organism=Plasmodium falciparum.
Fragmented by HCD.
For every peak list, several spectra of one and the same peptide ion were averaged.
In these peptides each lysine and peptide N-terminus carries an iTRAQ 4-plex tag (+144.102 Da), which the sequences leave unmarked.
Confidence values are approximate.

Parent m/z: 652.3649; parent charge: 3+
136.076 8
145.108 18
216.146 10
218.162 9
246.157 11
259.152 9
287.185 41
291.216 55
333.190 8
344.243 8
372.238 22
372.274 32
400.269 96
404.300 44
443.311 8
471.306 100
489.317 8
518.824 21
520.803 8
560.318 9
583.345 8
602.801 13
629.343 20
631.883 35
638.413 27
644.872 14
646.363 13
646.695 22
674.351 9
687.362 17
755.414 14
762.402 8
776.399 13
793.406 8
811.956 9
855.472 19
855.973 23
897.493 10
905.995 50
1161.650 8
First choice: TSINTEEERIPHIK
Estimated confidence: 0.99
Calculated mass: 1954.0727 Da; Share of listed intensity explained: 39%
Peak annotations: 145.108 is cleaved tag | 218.162 is a1 | 246.157 is b1 | 291.216 is y1 | 333.190 is b2 | 404.300 is y2 | 518.824 is y7(2+) | 560.318 is b4 | 583.345 is y8(2+) | 602.801 is b9(2+) | 638.413 is y4 | 646.363 is precursor-18(3+) | 646.695 is precursor-17(3+) | 755.414 is y11(2+) | 776.399 is b12(2+) | 811.956 is y12(2+) | 855.472 is y13(2+) | 855.973 is y13(2+)+i